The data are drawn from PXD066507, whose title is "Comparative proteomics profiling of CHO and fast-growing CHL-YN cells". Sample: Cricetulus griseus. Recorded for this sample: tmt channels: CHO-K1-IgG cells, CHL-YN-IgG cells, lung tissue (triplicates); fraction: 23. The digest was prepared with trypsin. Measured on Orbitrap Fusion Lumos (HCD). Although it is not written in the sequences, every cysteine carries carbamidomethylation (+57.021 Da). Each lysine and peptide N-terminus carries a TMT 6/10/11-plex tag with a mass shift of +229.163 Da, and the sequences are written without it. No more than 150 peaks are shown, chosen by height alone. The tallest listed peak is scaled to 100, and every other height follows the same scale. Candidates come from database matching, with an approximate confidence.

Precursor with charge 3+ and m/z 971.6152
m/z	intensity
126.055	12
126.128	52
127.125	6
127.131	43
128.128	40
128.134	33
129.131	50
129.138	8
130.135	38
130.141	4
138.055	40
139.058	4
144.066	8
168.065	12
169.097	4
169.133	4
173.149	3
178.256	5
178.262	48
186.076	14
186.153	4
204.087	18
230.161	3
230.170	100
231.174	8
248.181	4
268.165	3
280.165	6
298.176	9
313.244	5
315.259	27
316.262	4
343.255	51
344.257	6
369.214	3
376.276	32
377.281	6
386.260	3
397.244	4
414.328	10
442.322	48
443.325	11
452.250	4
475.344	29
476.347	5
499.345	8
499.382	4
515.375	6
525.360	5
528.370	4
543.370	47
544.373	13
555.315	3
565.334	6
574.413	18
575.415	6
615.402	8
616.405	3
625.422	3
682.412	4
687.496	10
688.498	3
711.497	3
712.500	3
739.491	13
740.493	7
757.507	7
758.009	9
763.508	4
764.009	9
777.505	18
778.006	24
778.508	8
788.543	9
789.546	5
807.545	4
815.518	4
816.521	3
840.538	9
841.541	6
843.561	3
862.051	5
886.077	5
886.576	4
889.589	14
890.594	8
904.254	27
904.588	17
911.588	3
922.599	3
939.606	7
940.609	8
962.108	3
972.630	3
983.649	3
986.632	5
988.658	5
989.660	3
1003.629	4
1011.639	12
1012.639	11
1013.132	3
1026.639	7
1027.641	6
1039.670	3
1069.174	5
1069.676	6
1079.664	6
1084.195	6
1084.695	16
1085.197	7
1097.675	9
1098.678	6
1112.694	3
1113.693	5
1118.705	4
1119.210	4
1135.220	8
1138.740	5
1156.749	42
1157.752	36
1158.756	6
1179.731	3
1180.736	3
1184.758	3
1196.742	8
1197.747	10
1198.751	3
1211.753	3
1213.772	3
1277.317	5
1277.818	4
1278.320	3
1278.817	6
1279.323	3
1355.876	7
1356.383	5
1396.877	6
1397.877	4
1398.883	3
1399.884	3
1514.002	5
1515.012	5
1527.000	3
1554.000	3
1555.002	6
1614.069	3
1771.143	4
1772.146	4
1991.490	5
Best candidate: none found
Neutral mass: 2911.824 Da